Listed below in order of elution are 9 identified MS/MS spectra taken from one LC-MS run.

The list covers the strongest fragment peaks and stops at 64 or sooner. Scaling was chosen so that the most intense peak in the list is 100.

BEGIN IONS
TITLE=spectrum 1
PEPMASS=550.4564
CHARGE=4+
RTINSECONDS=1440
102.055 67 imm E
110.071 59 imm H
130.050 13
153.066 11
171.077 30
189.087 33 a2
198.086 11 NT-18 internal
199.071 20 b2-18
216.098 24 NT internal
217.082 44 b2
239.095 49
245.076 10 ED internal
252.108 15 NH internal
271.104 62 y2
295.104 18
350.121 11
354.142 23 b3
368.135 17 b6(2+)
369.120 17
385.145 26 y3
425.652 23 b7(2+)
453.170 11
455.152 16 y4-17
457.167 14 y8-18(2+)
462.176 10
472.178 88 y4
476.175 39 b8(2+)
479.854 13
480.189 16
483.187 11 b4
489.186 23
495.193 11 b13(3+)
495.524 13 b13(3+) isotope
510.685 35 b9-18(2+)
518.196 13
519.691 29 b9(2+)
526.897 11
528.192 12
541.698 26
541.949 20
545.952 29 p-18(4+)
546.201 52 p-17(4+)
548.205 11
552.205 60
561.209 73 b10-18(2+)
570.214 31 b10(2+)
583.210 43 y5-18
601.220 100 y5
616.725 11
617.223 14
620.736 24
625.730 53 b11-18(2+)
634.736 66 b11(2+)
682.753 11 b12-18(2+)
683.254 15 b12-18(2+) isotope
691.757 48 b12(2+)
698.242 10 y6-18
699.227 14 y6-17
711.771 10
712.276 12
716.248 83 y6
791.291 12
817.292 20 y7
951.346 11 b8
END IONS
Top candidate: DTHEDHDTSTENTDESNHD (very high, 99%)
Monoisotopic mass: 2197.7904 Da
Mass error: +2.8 ppm
Intensity explained: 75%
Protein: Ran-specific GTPase-activating protein (RANBP1, P43487)
Observed mass: 2197.796 Da

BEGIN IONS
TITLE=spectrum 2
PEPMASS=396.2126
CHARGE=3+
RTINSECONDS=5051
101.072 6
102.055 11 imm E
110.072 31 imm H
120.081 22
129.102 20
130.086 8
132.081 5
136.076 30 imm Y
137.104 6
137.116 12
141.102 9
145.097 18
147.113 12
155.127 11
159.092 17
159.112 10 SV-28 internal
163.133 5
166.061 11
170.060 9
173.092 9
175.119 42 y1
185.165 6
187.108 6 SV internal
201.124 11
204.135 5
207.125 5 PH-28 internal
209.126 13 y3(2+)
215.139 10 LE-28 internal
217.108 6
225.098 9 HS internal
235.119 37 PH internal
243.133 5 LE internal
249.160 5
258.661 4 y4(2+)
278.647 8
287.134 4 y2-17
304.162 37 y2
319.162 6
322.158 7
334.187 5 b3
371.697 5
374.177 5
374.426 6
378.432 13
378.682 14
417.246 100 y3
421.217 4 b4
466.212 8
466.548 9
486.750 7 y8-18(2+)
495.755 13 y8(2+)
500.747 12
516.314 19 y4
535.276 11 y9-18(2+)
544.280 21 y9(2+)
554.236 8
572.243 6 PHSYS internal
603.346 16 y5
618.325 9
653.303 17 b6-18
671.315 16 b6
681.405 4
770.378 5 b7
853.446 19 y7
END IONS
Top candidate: VPHSYSVLER (very high, 99%)
Monoisotopic mass: 1185.6142 Da
Mass error: +1.5 ppm
Intensity explained: 61%
Protein: Programmed cell death protein 4 (PDCD4, Q53EL6)
Observed mass: 1185.616 Da

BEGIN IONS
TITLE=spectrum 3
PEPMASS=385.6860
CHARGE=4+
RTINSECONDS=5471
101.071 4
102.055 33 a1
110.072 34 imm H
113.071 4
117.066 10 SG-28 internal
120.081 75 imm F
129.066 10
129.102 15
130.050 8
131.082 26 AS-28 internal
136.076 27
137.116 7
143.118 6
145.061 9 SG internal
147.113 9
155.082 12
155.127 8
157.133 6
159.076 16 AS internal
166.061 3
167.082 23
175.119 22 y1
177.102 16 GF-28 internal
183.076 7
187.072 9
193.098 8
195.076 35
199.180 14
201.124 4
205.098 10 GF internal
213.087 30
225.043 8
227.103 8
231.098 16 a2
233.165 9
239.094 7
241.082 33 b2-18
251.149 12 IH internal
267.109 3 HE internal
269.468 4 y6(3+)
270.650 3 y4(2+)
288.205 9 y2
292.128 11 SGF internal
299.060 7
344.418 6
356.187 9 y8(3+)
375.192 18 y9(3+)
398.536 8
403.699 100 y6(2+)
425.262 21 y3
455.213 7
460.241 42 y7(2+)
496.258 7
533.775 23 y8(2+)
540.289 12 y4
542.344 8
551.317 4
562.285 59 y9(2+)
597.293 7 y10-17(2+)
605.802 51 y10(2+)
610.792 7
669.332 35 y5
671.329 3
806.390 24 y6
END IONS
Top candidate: EEASGFIHEDHLR (very high, 99%)
Monoisotopic mass: 1538.7114 Da
Mass error: +2.3 ppm
Intensity explained: 69%
Protein: Myosin regulatory light polypeptide 9 (MYL9, P24844)
Observed mass: 1538.715 Da

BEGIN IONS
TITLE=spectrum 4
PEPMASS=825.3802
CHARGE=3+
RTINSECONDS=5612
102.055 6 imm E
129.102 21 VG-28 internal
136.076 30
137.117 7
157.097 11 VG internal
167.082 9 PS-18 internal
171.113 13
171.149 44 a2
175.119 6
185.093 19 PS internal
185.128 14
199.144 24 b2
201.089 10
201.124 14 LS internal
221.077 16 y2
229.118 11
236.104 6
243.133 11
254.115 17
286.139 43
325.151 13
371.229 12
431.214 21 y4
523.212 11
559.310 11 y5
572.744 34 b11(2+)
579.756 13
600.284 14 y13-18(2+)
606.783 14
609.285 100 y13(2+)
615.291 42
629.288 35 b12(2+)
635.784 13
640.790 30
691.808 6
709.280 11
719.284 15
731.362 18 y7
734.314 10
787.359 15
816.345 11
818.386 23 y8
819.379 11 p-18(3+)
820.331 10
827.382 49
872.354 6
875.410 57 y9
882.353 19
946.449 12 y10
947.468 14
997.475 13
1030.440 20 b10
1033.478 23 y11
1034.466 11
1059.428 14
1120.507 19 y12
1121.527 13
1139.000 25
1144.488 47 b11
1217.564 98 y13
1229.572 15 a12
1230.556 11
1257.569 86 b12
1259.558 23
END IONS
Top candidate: VVGDREN(deam)GSDNLPSSAGSGDKPLSD (very high, 98%)
Monoisotopic mass: 2473.1205 Da
Mass error: -0.7 ppm
Intensity explained: 58%
Protein: Tumor protein D54 (TPD52L2, O43399)
Observed mass: 2473.119 Da

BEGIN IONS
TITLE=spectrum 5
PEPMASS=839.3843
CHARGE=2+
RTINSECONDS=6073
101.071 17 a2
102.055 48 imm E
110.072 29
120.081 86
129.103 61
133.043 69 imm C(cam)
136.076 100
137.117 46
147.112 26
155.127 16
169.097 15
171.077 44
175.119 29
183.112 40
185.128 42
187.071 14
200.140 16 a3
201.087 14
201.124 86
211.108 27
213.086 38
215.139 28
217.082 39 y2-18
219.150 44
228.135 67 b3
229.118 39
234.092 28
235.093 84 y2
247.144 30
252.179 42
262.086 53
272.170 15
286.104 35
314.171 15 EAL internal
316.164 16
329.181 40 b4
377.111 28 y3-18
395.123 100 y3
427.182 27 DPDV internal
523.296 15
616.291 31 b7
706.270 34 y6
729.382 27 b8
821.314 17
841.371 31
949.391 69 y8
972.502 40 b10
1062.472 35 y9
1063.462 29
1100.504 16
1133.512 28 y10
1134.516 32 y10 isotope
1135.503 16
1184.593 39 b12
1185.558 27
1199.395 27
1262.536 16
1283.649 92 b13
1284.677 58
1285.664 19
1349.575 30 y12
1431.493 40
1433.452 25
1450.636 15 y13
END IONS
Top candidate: GAVTSEALKDPDVC(cam)TD (very high, 99%)
Monoisotopic mass: 1676.7563 Da
Mass error: -1.4 ppm
Intensity explained: 43%
Protein: Large ribosomal subunit protein mL54 (MRPL54, Q6P161)
Observed mass: 1676.754 Da

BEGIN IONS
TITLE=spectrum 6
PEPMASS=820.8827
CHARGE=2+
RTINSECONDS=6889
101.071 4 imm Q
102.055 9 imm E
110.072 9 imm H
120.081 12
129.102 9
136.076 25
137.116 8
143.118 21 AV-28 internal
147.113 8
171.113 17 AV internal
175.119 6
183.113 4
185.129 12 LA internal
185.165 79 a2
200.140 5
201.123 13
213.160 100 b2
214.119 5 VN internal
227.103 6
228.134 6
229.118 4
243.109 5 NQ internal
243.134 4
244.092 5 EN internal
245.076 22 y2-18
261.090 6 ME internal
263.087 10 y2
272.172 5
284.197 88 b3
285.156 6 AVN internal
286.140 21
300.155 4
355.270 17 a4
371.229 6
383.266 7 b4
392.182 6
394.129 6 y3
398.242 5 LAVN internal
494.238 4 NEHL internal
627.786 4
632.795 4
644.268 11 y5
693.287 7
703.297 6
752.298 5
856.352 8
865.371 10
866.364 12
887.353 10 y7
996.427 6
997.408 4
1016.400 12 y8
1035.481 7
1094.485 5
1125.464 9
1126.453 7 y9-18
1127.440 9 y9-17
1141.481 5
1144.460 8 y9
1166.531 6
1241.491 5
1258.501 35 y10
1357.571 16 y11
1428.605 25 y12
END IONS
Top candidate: VLAVNQENEHLMED (very high, 99%)
Monoisotopic mass: 1639.7512 Da
Mass error: -0.2 ppm
Intensity explained: 69%
Protein: Alpha-actinin-4 (ACTN4, O43707)
Observed mass: 1639.751 Da

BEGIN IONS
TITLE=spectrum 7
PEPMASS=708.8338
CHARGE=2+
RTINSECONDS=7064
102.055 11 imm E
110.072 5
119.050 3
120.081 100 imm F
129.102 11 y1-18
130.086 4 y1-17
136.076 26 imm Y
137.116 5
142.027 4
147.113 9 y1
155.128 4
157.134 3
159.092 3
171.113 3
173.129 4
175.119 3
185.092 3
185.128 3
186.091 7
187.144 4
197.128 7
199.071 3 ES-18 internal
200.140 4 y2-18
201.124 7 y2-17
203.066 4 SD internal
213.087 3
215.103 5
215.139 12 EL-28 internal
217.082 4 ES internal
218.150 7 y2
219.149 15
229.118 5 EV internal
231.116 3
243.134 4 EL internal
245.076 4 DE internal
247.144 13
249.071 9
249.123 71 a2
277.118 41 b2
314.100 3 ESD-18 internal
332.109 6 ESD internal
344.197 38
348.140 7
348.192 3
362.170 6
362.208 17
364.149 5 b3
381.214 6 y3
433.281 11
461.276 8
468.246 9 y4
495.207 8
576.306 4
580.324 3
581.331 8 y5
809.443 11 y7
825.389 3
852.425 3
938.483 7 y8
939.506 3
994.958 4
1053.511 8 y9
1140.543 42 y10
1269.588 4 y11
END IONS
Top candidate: FESDEVELSYAK (very high, 99%)
Monoisotopic mass: 1415.6456 Da
Mass error: +5.2 ppm
Intensity explained: 66%
Protein: Heterogeneous nuclear ribonucleoprotein U (HNRNPU, Q00839)
Observed mass: 1415.653 Da

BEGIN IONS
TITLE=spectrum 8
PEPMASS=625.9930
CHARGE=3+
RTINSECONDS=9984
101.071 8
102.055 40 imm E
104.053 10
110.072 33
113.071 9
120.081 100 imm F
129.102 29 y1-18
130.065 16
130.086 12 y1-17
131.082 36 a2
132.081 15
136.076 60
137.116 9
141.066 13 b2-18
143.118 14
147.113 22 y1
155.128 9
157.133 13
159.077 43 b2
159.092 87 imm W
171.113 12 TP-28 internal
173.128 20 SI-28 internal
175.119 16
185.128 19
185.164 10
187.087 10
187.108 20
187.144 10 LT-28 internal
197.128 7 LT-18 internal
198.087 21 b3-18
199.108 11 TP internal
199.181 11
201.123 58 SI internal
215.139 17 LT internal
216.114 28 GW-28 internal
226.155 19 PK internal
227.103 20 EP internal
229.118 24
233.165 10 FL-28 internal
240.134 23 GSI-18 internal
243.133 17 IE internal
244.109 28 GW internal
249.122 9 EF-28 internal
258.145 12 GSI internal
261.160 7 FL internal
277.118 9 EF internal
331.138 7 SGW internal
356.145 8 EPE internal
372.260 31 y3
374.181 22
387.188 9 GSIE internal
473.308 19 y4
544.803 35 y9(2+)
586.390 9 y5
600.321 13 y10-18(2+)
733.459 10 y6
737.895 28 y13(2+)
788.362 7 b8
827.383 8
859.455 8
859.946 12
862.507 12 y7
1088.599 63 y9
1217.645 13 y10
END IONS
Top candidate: ASGWGSIEPEEFLTPKK (high, 90%)
Monoisotopic mass: 1874.9414 Da
Mass error: +8.4 ppm
Intensity explained: 73%
Protein: Prostate-specific antigen (KLK3, P07288)
Observed mass: 1874.957 Da

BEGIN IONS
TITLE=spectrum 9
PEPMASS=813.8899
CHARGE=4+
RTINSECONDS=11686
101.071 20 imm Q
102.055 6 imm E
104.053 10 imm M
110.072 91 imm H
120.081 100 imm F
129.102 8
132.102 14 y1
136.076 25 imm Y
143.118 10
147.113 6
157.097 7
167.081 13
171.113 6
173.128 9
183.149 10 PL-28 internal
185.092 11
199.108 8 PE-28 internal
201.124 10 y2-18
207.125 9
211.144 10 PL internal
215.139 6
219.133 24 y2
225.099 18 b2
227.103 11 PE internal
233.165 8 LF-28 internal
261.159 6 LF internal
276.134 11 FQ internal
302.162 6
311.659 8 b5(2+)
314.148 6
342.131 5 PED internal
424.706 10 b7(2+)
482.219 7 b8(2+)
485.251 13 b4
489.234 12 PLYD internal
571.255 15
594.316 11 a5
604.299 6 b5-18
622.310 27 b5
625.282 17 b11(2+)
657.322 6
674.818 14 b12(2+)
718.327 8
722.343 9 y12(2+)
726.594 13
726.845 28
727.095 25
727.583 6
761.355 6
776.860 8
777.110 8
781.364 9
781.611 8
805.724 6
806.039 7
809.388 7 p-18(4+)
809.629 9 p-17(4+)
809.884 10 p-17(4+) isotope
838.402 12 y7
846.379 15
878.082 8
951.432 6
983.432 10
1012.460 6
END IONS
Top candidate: HSLFHPEDTGQVFQVSHSFPHPLYDMSL (high, 90%)
Monoisotopic mass: 3251.5135 Da
Mass error: +5.2 ppm
Intensity explained: 65%
Protein: Prostate-specific antigen (KLK3, P07288)
Observed mass: 3251.530 Da

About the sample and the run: The biological source of the sample is Homo sapiens. The study characterizes the proteome of gland-confined prostate tumors and adjacent non-malignant prostate tissue from formalin-fixed paraffin-embedded radical prostatectomy specimens. Tissue lysates were quantified against a Super-SILAC spike-in standard and fractionated by strong anion exchange; this part holds fractions from four specimens. FFPE tissue protein extraction, Super-SILAC spike-in standard, FASP digestion, SAX fractionation into 6 fractions, LC-MS/MS on Q Exactive. Conditions of this sample: material: prostate tissue (FFPE); method: Super-SILAC spike-in, Q Exactive; extract: whole cell protein extract, FASP, SAX fractionated. Dissociation method: HCD.